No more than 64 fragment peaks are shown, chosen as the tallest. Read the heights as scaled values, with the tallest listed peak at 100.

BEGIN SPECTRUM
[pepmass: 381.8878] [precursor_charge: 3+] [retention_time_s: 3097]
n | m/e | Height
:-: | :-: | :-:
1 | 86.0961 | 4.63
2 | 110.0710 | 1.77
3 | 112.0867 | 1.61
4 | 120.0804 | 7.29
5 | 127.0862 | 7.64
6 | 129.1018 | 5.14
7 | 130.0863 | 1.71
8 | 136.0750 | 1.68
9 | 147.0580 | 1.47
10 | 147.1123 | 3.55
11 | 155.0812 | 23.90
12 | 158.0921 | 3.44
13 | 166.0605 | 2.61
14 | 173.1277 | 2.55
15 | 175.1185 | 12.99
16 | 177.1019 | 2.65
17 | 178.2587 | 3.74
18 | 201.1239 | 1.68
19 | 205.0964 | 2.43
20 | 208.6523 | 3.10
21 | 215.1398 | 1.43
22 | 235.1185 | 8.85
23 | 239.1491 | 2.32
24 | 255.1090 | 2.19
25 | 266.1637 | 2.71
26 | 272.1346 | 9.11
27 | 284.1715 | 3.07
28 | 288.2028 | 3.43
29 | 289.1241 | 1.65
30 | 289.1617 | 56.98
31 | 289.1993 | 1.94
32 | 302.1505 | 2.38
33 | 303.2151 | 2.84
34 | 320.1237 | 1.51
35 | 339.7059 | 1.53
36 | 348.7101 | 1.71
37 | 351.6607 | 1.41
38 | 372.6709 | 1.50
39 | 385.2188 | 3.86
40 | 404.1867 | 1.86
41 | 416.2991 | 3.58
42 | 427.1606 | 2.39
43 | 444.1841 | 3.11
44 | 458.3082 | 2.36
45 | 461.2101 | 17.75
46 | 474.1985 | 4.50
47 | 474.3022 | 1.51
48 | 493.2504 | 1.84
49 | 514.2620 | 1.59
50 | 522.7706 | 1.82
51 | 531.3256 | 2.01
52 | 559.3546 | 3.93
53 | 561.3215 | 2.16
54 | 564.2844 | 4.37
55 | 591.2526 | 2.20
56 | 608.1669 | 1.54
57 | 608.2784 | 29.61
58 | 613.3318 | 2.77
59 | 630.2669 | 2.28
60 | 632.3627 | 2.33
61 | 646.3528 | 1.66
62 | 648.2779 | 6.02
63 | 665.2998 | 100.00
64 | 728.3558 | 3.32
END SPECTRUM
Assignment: VRELDDIRK
ID confidence: probable
Close rivals: n/a
Mods: none
Error: +0.7 ppm
Explained intensity: 13%
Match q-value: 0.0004
Precursor neutral mass: 1142.642 Da
Stretches of unproven order: V1-E3
Interpreted peaks: 147.1123 y1, 303.2151 y2, 416.2991 y3, 208.6523 y3^2, 531.3256 y4, 266.1637 y4^2, 646.3528 y5, 385.2188 b3, 613.3318 b5, 728.3558 b6, 129.1018 y1-18, 130.0863 y1-17, 239.1491 b2-17, 120.0804 b2-17^2, 86.0961 imm. L/I, 112.0867 imm. R-17

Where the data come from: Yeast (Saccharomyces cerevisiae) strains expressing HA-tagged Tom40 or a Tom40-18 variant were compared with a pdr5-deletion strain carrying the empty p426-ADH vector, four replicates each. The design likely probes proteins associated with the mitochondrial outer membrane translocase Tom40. The sample: organism: Saccharomyces cerevisiae. Digestion was done with trypsin. Acquired with HCD fragmentation.